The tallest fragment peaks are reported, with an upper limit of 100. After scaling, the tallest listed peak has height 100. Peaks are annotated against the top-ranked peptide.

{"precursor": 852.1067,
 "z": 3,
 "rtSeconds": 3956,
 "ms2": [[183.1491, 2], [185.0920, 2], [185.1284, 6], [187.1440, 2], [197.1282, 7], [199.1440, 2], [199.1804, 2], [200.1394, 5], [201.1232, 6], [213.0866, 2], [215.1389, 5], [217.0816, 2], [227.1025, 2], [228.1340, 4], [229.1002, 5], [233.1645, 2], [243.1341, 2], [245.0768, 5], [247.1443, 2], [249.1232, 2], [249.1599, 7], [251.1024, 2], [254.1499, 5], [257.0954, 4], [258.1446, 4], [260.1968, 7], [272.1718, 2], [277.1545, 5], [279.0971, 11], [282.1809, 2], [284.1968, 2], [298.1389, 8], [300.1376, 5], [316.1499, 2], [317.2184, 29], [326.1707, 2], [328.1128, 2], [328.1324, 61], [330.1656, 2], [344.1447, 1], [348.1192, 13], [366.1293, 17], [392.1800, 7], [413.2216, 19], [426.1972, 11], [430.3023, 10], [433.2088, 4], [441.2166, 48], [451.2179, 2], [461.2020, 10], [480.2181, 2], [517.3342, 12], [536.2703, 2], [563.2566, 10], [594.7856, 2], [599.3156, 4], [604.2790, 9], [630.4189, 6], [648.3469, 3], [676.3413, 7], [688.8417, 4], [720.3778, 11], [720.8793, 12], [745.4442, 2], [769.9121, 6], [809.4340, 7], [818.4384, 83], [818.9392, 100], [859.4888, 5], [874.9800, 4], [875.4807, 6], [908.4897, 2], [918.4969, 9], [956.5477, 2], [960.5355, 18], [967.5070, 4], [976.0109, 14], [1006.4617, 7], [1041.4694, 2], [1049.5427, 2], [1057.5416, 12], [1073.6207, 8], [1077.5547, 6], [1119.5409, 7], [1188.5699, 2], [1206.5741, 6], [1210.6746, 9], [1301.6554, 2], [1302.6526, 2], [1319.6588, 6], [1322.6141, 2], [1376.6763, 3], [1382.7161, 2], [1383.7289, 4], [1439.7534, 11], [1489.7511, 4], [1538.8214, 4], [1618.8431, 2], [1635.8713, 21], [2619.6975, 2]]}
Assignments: {"int. LA": 185.1284, "int. IT-CO": 187.1440, "int. PV": 197.1282, "int. SI": 201.1232, "int. IT": 215.1389, "a2": 229.1002, "int. LY-CO": 249.1599, "int. YD-CO": 251.1024, "int. PVG": 254.1499, "b2": 257.0954, "int. SIG": 258.1446, "y2": 260.1968, "int. LY": 277.1545, "int. YD": 279.0971, "int. IGL": 284.1968, "int. DSI-H2O": 298.1389, "a3": 300.1376, "int. DSI": 316.1499, "y3": 317.2184, "b3": 328.1324, "int. YDS-H2O": 348.1192, "int. YDS": 366.1293, "int. LYD": 392.1800, "a4": 413.2216, "int. PVGGD": 426.1972, "y4": 430.3023, "b4": 441.2166, "y5": 517.3342, "int. PVGGDH": 563.2566, "b5": 604.2790, "y6": 630.4189, "y14^2+": 720.3778, "y14^2+ iso1": 720.8793, "y7": 745.4442, "y15^2+": 769.9121, "y16-H2O^2+": 809.4340, "y16^2+": 818.4384, "y16^2+ iso1": 818.9392, "y8": 859.4888, "y17^2+": 874.9800, "y17^2+ iso1": 875.4807, "y18^2+": 918.4969, "y9": 960.5355, "y19^2+": 976.0109, "y20^2+": 1057.5416, "y10": 1073.6207, "b21^2+": 1119.5409, "y11": 1210.6746, "y13": 1382.7161, "y14": 1439.7534, "y15": 1538.8214, "y16-NH3": 1618.8431, "y16": 1635.8713}
Putative peptide: C[+39.9949]LALYDSIPVGGDHITNDISIGLK
Confidence in the match: 75%
Not ruled out: n/a
Neutral mass: 2553.298 Da

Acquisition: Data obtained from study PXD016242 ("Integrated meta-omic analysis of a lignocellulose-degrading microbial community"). Peptides were generated by digestion with trypsin. MS2 spectra: HCD, acquired on Q Exactive.